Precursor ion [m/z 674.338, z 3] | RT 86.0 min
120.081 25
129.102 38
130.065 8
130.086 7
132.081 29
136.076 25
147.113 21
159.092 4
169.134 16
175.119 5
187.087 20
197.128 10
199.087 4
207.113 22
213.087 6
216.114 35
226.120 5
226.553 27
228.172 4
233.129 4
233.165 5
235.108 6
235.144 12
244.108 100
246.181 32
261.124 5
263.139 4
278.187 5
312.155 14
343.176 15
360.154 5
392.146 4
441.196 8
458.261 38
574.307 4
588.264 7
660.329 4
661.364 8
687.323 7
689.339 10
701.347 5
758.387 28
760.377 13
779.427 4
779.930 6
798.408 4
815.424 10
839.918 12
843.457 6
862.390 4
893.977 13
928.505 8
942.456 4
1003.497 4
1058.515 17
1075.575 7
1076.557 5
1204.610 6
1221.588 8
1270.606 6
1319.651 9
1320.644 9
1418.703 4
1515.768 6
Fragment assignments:
147.113  y1
246.181  y2
458.261  y4
687.323  y6
815.424  y7
928.505  y8
1075.575  y9
1204.610  y10
1319.651  y11
660.329  y11^2+
1418.703  y12
1515.768  y13
758.387  y13^2+
839.918  y14^2+
244.108  b2
343.176  b3
129.102  y1-18
130.086  y1-17
228.172  y2-18
701.347  y12-17^2+
216.114  a2
169.134  int(PV-28)
197.128  int(PV)
213.087  int(DP)
233.129  int(YP-28)
235.144  int(VY-28)
261.124  int(YP)
263.139  int(VY)
312.155  int(PVD)
392.146  int(DEF)
441.196  int(PVDE)
588.264  int(PVDEF)
120.081  imm F
136.076  imm Y
159.092  imm W
1320.644  y11 isotope
Possible peptides:
- GWVYPVDEFLKNDPDVK, probability 99%
Share of listed intensity explained: 68%
Backbone bonds with an ion: 13 of 16
Protein match: ABC-type sugar transport system, periplasmic component (Ferpe_0452, H9UAP9)
Measured neutral mass: 2019.992 Da
Order not shown by the fragments: G1-W2, N12-D13, P14-D15

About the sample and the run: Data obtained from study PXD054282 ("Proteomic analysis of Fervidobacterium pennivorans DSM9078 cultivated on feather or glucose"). The sample comes from Fervidobacterium pennivorans DSM 9078. Sample conditions: strain: DSM 9078; genome: CP003260. The enzyme used for digestion was trypsin. Recorded on Orbitrap Exploris 480.